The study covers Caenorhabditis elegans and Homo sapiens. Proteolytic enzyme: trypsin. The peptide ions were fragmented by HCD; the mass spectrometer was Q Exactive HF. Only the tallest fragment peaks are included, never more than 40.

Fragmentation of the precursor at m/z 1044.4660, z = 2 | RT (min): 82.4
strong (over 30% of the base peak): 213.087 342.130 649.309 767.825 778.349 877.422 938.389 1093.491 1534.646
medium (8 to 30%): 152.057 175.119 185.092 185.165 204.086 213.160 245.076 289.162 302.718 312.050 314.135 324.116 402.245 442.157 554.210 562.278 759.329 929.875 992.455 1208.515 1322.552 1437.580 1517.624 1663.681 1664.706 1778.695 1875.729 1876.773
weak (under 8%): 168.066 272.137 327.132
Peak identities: 175.119 y1; 185.092 int(PD-CO); 185.165 a2; 213.087 int(PD); 213.160 b2; 245.076 int(DE); 272.137 y2-NH3; 289.162 y2; 324.116 int(PDE-H2O); 327.132 int(PDN); 342.130 int(PDE); 402.245 y3; 442.157 int(PDND); 554.210 int(PDEPD); 562.278 y4; 649.309 y5; 767.825 y13²⁺; 778.349 y6; 877.422 y7; 929.875 y16-NH3²⁺; 938.389 y16²⁺; 992.455 y8; 1093.491 y9; 1208.515 y10; 1322.552 y11; 1437.580 y12; 1517.624 y13-NH3; 1534.646 y13; 1663.681 y14; 1778.695 y15
Candidate: IVPDEPDNDTDVESC[Carbamidomethyl]INR
Certainty: 99%
Other possibilities: none
Modifications: carbamidomethylation on C15 | Elemental formula: C84H134N24O36S | Mass error: +2.9 ppm | Intensity explained: 87% | Bond coverage: 16 of 17 | Protein's organism: Caenorhabditis elegans | Precursor neutral mass: 2086.917 Da